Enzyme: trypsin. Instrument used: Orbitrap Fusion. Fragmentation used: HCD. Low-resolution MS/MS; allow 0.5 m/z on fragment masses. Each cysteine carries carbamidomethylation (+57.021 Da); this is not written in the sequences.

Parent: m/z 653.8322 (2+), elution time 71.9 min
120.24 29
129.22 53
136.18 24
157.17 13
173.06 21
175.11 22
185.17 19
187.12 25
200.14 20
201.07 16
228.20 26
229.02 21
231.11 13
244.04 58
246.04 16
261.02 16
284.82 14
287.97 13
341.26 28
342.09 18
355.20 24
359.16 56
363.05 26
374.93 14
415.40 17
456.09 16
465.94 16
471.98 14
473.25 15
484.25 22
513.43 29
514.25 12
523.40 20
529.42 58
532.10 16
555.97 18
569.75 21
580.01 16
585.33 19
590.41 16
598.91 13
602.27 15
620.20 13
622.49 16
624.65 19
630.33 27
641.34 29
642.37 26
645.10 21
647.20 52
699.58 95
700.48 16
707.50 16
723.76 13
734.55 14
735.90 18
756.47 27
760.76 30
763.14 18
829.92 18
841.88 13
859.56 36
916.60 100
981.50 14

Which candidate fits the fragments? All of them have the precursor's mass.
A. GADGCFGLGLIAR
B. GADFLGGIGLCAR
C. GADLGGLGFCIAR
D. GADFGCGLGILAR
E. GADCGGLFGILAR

Answer: D

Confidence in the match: near certain, 99%
Peak identities:
mz,ion
120.24,imm F
129.22,b2+
157.17,y1-H2O+
175.11,y1+
228.20,y2-H2O+
244.04,b3+
246.04,y2+
341.26,y3-H2O+
359.16,y3+
529.42,y5+
645.10,prec-H2O++
647.20,b7-H2O+
699.58,y7+
700.48,y7+ isotope
859.56,y8+
916.60,y9+